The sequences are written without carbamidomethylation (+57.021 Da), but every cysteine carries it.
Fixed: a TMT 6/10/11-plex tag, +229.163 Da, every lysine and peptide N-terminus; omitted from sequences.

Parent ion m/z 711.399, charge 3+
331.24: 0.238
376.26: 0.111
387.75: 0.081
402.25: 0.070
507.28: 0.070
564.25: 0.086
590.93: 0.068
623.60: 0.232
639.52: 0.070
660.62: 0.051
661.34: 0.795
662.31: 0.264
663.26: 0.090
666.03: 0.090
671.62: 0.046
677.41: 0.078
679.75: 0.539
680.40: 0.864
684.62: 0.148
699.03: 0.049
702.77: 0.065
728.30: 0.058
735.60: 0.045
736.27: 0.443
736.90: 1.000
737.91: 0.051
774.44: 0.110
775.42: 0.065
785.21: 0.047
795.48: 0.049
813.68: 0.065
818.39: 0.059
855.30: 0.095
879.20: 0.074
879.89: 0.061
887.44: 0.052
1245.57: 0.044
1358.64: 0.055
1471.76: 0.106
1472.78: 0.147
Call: GDP(+15.99)GP(+15.99)P(+15.99)GPPPVILPGMK 65%
Observed mass: 2131.175 Da
Marked peaks: 331.24 -> y4 2+ | 376.26 -> y1 | 387.75 -> y5 2+ | 402.25 -> b2 | 507.28 -> y2 | 564.25 -> y3 | 590.93 -> y9 2+ | 623.60 -> b11 2+ | 639.52 -> y10 2+ | 661.34 -> y4 | 662.31 -> y4 M+1 | 679.75 -> b12 2+ | 736.90 -> b13 2+ | 774.44 -> y5 | 775.42 -> y5 M+1 | 813.68 -> b15 2+ | 855.30 -> b7 | 879.20 -> b16 2+ | 887.44 -> y6 | 1245.57 -> b11 | 1358.64 -> b12 | 1471.76 -> b13

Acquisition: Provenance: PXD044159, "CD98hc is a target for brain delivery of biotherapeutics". The sample was sourced from Homo sapiens. Protease used: trypsin. The instrument was Orbitrap Fusion, and the fragmentation method was CID. Expect fragment mass errors of up to 0.5 m/z.